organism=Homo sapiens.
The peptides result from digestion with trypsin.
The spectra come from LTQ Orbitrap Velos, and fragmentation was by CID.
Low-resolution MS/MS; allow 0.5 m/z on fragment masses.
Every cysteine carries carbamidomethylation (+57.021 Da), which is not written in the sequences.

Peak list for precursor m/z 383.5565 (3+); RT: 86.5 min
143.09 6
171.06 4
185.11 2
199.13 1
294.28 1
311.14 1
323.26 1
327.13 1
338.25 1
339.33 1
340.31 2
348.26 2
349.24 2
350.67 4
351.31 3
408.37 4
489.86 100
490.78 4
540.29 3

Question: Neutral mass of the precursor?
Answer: 1147.648 Da, where the mass equals 3 times (m/z − 1.00728).

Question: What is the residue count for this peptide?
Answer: It has 10 residues.

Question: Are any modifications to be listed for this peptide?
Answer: Yes, the peptide carries a heavy SILAC label on R10.

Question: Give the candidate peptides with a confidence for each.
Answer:
1) GIYDIHVGLR(+6) [confident, 99%]

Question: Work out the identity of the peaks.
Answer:
- 143.09: a2
- 171.06: b2
- 351.31: y3
- 408.37: y7^2
- 489.86: y8^2

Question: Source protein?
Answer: H(+)/Cl(-) exchange transporter 6 (CLCN6, P51797), residues 574 to 583.

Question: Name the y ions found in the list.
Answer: y3, y7 and y8.

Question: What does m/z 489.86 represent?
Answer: The peak at m/z 489.86 is the ion y8^2, which here means the last 8 residues (YDIHVGLR), charge 2+.